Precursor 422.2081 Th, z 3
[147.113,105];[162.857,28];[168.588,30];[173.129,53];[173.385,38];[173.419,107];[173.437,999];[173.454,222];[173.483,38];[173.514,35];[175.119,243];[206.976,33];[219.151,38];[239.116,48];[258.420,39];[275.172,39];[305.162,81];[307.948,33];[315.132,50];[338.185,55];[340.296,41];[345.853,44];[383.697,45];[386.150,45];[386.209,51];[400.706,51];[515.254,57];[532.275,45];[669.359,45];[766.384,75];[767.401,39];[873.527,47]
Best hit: HTM(+15.99)LPHQEGAK
Confidence: 99%
Elemental formula: C53H85N17O17S
Monoisotopic mass: 1263.6030 Da
Precursor mass error: -0.4 ppm
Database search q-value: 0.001
Protein: Transglutaminase-like domain-containing protein (CD630_30430, Q184N0)
Taxon: Clostridioides difficile
Order not fixed by the main ion series: H1-T2, P5-H6, Q7-E8, G9-A10
What each peak is:
[147.113,105] <y1+>;[162.857,28] <?>;[168.588,30] <?>;[173.129,53] <?>;[173.385,38] <?>;[173.419,107] <?>;[173.437,999] <?>;[173.454,222] <?>;[173.483,38] <?>;[173.514,35] <?>;[175.119,243] <?>;[206.976,33] <?>;[219.151,38] <?>;[239.116,48] <b2+>;[258.420,39] <?>;[275.172,39] <y3+>;[305.162,81] <?>;[307.948,33] <?>;[315.132,50] <?>;[338.185,55] <?>;[340.296,41] <?>;[345.853,44] <?>;[383.697,45] <y7++>;[386.150,45] <b3+>;[386.209,51] <?>;[400.706,51] <?>;[515.254,57] <?>;[532.275,45] <y5+>;[669.359,45] <?>;[766.384,75] <y7+>;[767.401,39] <?>;[873.527,47] <?>

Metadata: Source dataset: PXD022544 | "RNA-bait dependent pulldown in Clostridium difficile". The sample comes from Clostridioides difficile 630. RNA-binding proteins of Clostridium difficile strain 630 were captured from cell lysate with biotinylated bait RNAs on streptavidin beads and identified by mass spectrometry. Bait RNAs coupled to adaptor-biotin streptavidin Dynabeads M-270; lysate applied, washed, eluted with LDS sample buffer; LC-MS/MS on Orbitrap Fusion. Sample details: strain: 630; material: cell lysate; extract: RNA-bait pull-down eluate (streptavidin beads). Proteins were subjected to digestion with trypsin. These are HCD spectra acquired on Orbitrap Fusion.